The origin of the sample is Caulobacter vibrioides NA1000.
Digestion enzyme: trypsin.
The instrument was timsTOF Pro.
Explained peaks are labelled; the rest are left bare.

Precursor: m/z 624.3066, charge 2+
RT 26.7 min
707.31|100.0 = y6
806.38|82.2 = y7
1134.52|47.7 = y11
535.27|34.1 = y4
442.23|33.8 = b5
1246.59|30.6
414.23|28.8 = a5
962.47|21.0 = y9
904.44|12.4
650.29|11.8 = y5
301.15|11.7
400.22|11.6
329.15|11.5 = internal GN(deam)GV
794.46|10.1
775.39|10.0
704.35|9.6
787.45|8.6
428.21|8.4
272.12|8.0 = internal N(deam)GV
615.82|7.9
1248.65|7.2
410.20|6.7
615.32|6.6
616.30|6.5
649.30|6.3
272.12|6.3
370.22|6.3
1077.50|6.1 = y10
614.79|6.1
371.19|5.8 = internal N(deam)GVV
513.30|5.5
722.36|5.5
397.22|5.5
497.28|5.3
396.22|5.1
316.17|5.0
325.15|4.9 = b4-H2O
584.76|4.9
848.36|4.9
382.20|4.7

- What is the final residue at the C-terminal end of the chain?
  The residue is arginine (R).

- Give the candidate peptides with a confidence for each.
  IGN(deam)GVVGDMQTR (99%)

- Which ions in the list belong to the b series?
  b5.

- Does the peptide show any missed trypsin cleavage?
  No missed cleavages.